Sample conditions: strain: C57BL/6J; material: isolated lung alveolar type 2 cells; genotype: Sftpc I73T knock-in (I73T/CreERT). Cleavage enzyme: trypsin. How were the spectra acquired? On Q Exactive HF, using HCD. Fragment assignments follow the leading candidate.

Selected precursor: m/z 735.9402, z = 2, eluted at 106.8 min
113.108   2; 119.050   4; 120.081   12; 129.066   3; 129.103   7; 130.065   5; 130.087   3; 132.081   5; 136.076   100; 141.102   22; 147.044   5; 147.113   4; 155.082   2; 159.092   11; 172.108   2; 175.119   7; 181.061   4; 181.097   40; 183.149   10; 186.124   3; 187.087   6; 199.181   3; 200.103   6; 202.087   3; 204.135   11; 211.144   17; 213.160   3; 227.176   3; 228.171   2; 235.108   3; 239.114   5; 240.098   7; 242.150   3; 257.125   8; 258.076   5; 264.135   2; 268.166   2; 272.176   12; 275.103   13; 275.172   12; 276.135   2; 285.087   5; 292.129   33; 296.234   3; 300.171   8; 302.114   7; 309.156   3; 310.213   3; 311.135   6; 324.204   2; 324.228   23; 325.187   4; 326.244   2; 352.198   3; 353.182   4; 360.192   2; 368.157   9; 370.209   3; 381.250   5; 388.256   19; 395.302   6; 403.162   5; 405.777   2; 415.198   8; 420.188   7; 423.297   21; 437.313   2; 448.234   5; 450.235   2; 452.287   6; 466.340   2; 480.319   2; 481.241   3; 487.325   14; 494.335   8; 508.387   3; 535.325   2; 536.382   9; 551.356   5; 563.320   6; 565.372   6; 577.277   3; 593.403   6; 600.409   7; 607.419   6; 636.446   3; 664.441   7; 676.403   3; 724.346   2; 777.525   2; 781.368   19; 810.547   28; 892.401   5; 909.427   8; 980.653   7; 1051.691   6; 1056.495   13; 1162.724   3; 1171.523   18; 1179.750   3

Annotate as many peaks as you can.
147.113 [y1], 204.135 [y2], 275.172 [y3], 388.256 [y4], 487.325 [y5], 600.409 [y6], 810.547 [y8], 405.777 [y8++], 980.653 [y10], 1051.691 [y11], 1179.750 [y12], 292.129 [b2], 420.188 [b3], 129.103 [y1-H2O], 130.087 [y1-NH3], 186.124 [y2-H2O], 1162.724 [y12-NH3], 275.103 [b2-NH3], 403.162 [b3-NH3], 264.135 [a2], 242.150 [int(AGL)], 257.125 [int(QAG)], 268.166 [int(GLP)], 324.228 [int(LPL)], 326.244 [int(LIV)], 370.209 [int(QAGL)], 381.250 [int(GLPL)], 423.297 [int(PLIV)], 437.313 [int(LPLI)], 536.382 [int(PLIVL)], 607.419 [int(PLIVLA)], 136.076 [Y immonium]

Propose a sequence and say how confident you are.
* YQQAGLPLIVLAGK [99%]

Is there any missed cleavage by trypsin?
None were missed.

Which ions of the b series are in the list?
b2 and b3.

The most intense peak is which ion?
The ion at m/z 136.076 is Y immonium, corresponding to the immonium ion of tyrosine.

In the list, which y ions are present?
y1, y2, y3, y4, y5, y6, y8, y10, y11 and y12.